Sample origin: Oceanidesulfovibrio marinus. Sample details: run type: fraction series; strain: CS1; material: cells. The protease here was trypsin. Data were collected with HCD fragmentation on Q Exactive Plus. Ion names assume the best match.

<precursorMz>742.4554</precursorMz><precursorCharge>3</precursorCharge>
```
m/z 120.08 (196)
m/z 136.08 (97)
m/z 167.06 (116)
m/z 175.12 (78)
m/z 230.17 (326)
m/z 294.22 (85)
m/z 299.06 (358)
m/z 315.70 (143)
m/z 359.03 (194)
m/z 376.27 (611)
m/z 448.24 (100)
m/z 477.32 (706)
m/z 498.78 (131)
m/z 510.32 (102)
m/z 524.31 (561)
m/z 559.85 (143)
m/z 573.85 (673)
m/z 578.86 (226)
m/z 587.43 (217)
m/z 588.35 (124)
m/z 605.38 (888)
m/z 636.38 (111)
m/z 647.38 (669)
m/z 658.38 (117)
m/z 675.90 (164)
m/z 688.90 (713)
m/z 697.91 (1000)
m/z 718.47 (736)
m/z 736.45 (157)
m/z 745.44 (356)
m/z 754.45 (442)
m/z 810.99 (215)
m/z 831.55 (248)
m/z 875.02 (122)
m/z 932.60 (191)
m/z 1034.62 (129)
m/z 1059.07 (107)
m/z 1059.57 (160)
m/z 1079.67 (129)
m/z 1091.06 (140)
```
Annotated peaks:
ion	m/z
y1 +K[+229.1629]	376.27
y2 +T	477.32
y3 +Q	605.38
y4 +L	718.47
y6 +TL	932.60
y7 +F	1079.67
b1 +[+229.1629]-K[+229.1629]	587.43
b1++	294.22
b3 +PF	831.55
b5++ +SE	524.31
b6++ +V	573.85
b7++ +F	647.38
b8++ +T	697.91
b9++ +L	754.45
b10++ +L	810.99
b11++ +Q	875.02
y3-NH3	588.35
b8-H2O++	688.90
b9-H2O++	745.44
precursor-H2O+++	736.45
F immonium	120.08
whole tag	230.17
Putative IDs:
1) [+229.1629]-K[+229.1629]PFSEVFTLLQTK[+229.1629] 99%
Molecular formula: C97[13C]12H176N19[15N]3O26 | Error: +0.2 ppm | Share of listed intensity explained: 78% | Protein match: C4-dicarboxylate ABC transporter (DQK91_02275, A0A6P1ZQB6) | Location: 191-203 | Organism: Oceanidesulfovibrio marinus | Neutral mass: 2224.344 Da